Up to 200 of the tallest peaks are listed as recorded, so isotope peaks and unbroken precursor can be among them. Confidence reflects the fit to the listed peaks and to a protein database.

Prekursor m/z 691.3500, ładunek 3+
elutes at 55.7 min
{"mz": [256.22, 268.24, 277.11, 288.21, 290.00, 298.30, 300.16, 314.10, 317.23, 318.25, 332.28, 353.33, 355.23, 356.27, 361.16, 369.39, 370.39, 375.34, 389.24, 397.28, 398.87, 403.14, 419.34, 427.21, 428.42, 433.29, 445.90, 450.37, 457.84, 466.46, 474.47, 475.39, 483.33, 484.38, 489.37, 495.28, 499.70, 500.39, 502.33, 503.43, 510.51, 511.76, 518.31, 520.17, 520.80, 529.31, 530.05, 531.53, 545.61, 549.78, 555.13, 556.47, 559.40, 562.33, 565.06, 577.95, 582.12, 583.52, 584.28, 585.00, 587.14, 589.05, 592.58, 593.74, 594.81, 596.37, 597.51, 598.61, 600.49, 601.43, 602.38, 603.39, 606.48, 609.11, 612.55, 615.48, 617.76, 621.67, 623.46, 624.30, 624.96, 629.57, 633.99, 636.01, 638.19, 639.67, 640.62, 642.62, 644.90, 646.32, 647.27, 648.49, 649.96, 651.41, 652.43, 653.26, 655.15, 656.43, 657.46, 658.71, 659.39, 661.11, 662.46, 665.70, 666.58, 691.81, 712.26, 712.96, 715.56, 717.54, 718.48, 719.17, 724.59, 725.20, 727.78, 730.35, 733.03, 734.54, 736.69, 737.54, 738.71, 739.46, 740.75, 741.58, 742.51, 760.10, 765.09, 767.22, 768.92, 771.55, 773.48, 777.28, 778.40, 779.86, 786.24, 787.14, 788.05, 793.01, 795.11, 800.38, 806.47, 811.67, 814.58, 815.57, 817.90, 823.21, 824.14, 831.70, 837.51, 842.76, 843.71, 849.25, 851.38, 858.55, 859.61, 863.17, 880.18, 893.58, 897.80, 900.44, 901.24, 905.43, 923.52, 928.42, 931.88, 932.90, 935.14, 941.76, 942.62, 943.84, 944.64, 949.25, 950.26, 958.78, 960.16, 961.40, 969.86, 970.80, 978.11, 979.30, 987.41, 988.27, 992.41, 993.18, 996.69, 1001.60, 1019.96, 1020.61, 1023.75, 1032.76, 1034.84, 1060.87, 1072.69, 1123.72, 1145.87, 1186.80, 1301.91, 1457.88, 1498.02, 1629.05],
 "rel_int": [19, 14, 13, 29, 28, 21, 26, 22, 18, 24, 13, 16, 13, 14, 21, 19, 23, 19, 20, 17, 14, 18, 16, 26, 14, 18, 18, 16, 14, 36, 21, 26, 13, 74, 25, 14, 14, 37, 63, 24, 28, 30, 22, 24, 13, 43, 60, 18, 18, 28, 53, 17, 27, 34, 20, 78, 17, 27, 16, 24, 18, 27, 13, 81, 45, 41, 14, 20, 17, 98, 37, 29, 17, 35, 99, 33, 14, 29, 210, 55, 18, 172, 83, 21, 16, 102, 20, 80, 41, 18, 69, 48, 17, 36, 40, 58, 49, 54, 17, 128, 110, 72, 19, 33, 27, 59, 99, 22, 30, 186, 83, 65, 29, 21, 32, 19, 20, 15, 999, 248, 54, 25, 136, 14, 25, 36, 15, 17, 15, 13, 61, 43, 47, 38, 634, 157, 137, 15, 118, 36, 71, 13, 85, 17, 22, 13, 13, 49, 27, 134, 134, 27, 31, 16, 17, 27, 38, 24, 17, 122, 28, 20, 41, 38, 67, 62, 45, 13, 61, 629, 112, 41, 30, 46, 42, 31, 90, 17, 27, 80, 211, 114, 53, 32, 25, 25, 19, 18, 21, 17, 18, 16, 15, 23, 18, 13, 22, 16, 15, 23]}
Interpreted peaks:
  484.38 b5-H2O
  489.37 y4
  502.33 b5
  503.43 b5 M+1
  593.74 y11²⁺
  601.43 b6
  602.38 b6 M+1
  629.57 y12²⁺ or y18³⁺
  658.71 b13²⁺ or y19³⁺
  736.69 y14²⁺
  786.24 y15²⁺
  814.58 y8
  842.76 y16²⁺
  900.44 y17²⁺
  943.84 y18²⁺
  987.41 y19²⁺
Proposed peptides: {"VSSDLVITAENEGNGPTRGR": 0.99}
Mods: none
Precursor mass error: -0.6 ppm
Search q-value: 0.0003
Observed mass: 2071.028 Da
Order taken from the database: I7-A9, E10-E12, G13-P16, T17-R20

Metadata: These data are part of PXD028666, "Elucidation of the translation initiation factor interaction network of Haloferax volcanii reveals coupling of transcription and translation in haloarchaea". Material from Haloferax volcanii was analysed. Experimental condition: material: cytoplasmic extract, nickel affinity eluate; extract: His6-tag co-affinity isolation, tryptic digest. Proteolysis: trypsin. The peptide ions were fragmented by CID; the mass spectrometer was LTQ Orbitrap Velos. Fragment tolerance: 0.5 m/z.